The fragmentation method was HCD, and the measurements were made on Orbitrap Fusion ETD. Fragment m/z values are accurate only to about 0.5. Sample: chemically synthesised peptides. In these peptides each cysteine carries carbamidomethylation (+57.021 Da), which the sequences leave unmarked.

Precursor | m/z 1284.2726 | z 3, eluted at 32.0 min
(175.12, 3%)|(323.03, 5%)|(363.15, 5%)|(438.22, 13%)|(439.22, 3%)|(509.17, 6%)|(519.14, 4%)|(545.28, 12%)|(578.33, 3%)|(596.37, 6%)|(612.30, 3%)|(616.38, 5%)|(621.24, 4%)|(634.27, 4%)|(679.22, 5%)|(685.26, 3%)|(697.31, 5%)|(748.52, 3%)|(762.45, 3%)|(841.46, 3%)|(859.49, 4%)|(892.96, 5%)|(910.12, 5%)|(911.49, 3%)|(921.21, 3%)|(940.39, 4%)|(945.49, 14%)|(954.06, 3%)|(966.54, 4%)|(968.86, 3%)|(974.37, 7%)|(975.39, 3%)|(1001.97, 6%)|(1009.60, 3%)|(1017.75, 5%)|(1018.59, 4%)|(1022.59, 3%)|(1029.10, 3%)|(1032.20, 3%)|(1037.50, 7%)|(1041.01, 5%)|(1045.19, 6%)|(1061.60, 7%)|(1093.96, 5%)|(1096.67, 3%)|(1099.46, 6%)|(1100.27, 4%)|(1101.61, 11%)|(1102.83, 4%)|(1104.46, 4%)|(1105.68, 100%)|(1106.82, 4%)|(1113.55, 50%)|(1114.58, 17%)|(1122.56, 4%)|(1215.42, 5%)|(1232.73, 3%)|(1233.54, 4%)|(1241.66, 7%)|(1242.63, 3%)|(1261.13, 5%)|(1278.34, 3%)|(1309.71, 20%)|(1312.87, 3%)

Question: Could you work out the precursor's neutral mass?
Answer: It is 3849.796 Da, since (m/z − 1.00728) × 3 gives that value.

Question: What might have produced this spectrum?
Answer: SCDSSPPQDASTPGPSSASHLCQLAAKPAPSTDSVALR (very high, 99%)

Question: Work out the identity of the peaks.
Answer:
175.12	y1
363.15	b3
519.14	b5-H2O
545.28	y5
634.27	b6
892.96	y17^2+
945.49	y9
974.37	b9
975.39	b9 isotope
1061.60	y20^2+
1105.68	y33^3+
1113.55	y11
1114.58	y11 isotope
1215.42	b12-H2O
1232.73	y24^2+
1233.54	b12
1241.66	y12
1242.63	y12 isotope
1309.71	y26^2+

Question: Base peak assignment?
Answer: Identity of m/z 1105.68: y33^3+ - the last 33 residues (PPQDASTPGPSSASHLCQLAAKPAPSTDSVALR), charge 3+.

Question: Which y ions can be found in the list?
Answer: y1, y5, y9, y11, y12, y17, y20, y24, y26 and y33.